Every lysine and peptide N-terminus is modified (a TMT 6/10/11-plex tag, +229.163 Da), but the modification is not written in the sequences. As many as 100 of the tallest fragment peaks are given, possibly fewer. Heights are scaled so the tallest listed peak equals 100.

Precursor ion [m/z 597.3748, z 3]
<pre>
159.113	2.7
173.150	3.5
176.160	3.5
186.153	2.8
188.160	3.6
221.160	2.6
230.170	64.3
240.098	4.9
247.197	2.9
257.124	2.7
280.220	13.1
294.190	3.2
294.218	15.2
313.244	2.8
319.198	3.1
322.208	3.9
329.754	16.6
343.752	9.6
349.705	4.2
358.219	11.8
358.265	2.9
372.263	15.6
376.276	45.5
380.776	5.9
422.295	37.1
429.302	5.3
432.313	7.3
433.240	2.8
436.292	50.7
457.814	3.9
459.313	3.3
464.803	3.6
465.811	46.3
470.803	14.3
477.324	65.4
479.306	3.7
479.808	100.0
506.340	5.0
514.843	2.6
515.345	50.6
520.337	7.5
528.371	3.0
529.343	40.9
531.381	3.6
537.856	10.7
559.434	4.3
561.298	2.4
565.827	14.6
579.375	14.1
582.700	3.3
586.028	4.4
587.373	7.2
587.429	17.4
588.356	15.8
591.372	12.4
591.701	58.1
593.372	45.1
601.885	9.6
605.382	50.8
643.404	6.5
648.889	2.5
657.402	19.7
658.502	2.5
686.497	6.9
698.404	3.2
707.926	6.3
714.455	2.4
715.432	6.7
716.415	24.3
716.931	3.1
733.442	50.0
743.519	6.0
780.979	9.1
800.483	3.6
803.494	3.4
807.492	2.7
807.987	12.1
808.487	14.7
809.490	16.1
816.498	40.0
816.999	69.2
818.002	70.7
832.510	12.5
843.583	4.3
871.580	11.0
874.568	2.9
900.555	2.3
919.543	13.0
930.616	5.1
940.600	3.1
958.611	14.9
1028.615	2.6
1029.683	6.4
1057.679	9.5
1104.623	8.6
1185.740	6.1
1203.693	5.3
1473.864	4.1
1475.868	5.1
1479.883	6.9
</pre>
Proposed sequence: KVGQSVQQTK (confidence 0.99)
Mass error: -0.2 ppm; Matched intensity: 60%; Backbone bonds with an ion: 9 of 9; Measured neutral mass: 1789.103 Da
Assigned peaks: 230.170 = intact tag; 257.124 = int QQ; 294.190 = y3-H2O^2; 294.218 = b1^2; 343.752 = b2^2; 358.219 = y4-H2O^2; 358.265 = y1-H2O; 372.263 = b3^2; 376.276 = y1; 436.292 = b4^2; 459.313 = y2-H2O; 470.803 = b5-H2O^2; 477.324 = y2; 479.808 = b5^2; 520.337 = b6-H2O^2; 529.343 = b6^2; 559.434 = a1; 587.373 = y3-H2O; 587.429 = b1; 588.356 = y3-NH3; 591.372 = precursor-H2O^3; 591.701 = precursor-NH3^3; 593.372 = b7^2; 605.382 = y3; 648.889 = b8-NH3^2; 657.402 = b8^2; 658.502 = a2; 686.497 = b2; 707.926 = b9^2; 715.432 = y4-H2O; 716.415 = y4-NH3; 733.442 = y4; 743.519 = b3; 832.510 = y5; 843.583 = a4; 871.580 = b4; 919.543 = y6; 930.616 = a5; 940.600 = b5-H2O; 958.611 = b5; 1029.683 = a6; 1057.679 = b6; 1104.623 = y8; 1185.740 = b7; 1203.693 = y9

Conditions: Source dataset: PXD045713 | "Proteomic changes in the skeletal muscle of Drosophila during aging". The sample was sourced from Drosophila melanogaster. Sample details: run type: fraction series; strain: w1118; material: thorax (skeletal muscle), male; mixed conditions: age 1 week and 8 weeks; fraction: 4. For digestion, trypsin was used. Mass spectrometer: Orbitrap Fusion. Fragmentation method: HCD.